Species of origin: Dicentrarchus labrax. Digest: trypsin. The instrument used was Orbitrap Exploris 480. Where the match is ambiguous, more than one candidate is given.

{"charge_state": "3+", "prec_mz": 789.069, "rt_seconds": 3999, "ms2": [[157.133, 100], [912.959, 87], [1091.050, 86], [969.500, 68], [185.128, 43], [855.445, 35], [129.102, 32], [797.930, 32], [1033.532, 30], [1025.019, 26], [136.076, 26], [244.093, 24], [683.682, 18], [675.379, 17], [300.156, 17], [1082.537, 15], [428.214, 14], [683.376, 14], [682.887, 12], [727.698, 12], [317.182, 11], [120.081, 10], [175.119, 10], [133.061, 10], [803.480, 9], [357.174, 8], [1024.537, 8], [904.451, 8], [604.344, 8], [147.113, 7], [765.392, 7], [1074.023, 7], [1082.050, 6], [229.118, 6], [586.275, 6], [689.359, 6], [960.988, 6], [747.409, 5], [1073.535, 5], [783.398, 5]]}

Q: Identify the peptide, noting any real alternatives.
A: ALDQLDDTEYRELKATLSQR
Confidence: very strong

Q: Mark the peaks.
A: 175.12 = y1; 604.34 = y5; 675.38 = y6; 803.48 = y7; 682.89 = y11^2+; 747.41 = y12^2+; 797.93 = y13^2+; 855.45 = y14^2+; 912.96 = y15^2+; 969.50 = y16^2+; 1033.53 = y17^2+; 689.36 = y17^3+; 1091.05 = y18^2+; 727.70 = y18^3+; 765.39 = y19^3+; 185.13 = b2; 300.16 = b3; 428.21 = b4; 904.45 = y15-NH3^2+; 960.99 = y16-NH3^2+; 1025.02 = y17-NH3^2+; 1082.54 = y18-NH3^2+; 157.13 = a2; 783.40 = parent-NH3^3+; 229.12 = int. LD; 244.09 = int. DQ; 357.17 = int. LDQ; 136.08 = imm Y